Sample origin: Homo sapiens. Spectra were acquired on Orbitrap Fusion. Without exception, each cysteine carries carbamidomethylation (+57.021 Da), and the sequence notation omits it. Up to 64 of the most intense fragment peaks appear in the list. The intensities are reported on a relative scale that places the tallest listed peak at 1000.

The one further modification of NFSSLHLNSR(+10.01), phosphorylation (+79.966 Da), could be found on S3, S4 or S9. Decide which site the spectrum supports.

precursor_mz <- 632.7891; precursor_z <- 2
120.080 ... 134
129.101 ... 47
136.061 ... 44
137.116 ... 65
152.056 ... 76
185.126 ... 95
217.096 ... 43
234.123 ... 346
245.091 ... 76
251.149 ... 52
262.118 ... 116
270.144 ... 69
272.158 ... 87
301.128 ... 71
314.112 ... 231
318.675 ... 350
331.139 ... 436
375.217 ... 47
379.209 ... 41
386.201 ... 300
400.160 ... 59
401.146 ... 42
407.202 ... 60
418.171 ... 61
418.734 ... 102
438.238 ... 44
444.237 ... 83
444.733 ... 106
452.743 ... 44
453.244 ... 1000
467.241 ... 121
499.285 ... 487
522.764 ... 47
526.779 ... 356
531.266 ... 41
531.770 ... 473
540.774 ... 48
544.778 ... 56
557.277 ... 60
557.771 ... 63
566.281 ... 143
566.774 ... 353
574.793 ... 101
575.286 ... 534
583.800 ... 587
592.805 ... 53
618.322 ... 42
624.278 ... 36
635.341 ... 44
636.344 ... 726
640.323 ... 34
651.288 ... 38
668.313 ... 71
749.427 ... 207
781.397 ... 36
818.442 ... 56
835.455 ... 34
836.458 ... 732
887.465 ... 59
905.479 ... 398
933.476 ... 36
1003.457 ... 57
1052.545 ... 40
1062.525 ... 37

Checked against y7++ at 418.734 and y7 at 836.458: S3 fits, no fit for S4. y4 at 499.285, y5 at 636.344 and y7 at 836.458 can be matched with the modification on S3, but not with it on S9. The site turns out to be S3: NFS(+79.97)SLHLNSR(+10.01).

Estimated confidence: 99%
Peak annotations: y1 = 185.126; y2 = 272.158; y3 = 386.201; y4 = 499.285; y5 = 636.344; y5++ = 318.675; y6 = 749.427; y6++ = 375.217; y7 = 836.458; y7++ = 418.734; y8 = 1003.457; b2 = 262.118; y7-H2O = 818.442; y8-H3PO4 = 905.479; y8-H3PO4++ = 453.244; y9-H3PO4 = 1052.545; y9-H3PO4++ = 526.779; b2-NH3 = 245.091; b3-H3PO4 = 331.139; b4-H3PO4 = 418.171; b6-H3PO4 = 668.313; b7-H3PO4 = 781.397; a2 = 234.123; p-H3PO4++ = 583.800; p-NH3++ = 624.278; internal LH = 251.149; Imm-F = 120.080